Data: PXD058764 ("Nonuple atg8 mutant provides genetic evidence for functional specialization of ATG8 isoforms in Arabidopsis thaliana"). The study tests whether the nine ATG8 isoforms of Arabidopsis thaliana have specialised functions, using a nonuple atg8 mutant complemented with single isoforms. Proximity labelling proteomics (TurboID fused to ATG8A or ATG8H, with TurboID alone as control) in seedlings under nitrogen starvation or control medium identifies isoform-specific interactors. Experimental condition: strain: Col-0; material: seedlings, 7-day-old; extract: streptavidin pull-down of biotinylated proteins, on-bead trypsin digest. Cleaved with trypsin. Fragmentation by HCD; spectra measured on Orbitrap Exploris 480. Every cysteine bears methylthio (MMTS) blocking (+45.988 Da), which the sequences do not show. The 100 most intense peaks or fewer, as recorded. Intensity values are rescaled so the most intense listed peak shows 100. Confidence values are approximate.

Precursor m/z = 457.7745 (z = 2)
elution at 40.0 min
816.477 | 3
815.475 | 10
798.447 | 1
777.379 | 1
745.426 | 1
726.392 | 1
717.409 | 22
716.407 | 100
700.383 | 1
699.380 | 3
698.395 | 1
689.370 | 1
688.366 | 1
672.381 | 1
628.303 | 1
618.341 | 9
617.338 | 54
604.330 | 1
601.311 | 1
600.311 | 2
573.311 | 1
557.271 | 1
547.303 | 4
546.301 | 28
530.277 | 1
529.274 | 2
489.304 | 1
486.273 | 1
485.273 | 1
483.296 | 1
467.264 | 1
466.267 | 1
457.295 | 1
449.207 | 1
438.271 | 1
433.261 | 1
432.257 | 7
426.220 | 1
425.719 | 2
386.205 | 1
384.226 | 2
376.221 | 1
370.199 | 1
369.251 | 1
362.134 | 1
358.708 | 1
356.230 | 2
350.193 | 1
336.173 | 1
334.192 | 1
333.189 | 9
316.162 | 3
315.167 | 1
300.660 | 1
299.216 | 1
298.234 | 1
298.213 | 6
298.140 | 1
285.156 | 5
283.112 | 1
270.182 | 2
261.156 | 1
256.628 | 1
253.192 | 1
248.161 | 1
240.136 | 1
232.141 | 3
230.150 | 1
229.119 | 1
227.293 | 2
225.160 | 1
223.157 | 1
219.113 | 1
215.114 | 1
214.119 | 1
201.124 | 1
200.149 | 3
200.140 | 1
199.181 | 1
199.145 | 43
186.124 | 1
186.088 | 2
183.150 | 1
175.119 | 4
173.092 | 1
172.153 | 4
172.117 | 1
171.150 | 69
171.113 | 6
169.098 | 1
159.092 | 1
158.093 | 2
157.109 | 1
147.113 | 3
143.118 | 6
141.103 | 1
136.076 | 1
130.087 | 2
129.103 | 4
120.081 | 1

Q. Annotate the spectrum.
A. 143.118 int. VA-CO | 157.109 y1-H2O | 158.093 y1-NH3 | 171.113 int. VA | 171.150 a2 | 172.117 int. VA M+1 | 172.153 a2 M+1 | 175.119 y1 | 186.088 int. AN | 186.124 int. NV-CO | 199.145 b2 | 200.149 b2 M+1 | 201.124 int. VT | 214.119 int. NV | 215.114 y2-NH3 | 232.141 y2 | 270.182 int. VVA | 285.156 int. VAN | 298.213 b3 | 299.216 b3 M+1 | 300.660 y6-NH3²⁺ | 315.167 int. NVT | 316.162 y3-NH3 | 333.189 y3 | 334.192 y3 M+1 | 350.193 y7-NH3²⁺ | 358.708 y7²⁺ | 369.251 b4 | 384.226 int. VVAN | 386.205 int. ANVT | 432.257 y4 | 433.261 y4 M+1 | 466.267 b5-NH3 | 483.296 b5 | 529.274 y5-NH3 | 530.277 y5-NH3 M+1 | 546.301 y5 | 547.303 y5 M+1 | 600.311 y6-NH3 | 601.311 y6-NH3 M+1 | 617.338 y6 | 618.341 y6 M+1 | 698.395 y7-H2O | 699.380 y7-NH3 | 700.383 y7-NH3 M+1 | 716.407 y7 | 717.409 y7 M+1 | 798.447 y8-NH3 | 815.475 y8 | 816.477 y8 M+1

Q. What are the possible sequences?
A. VVVANVTGR (confidence 99%)

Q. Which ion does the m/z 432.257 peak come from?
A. What appears at m/z 432.257 is y4, namely the last 4 residues (VTGR), charge 1+.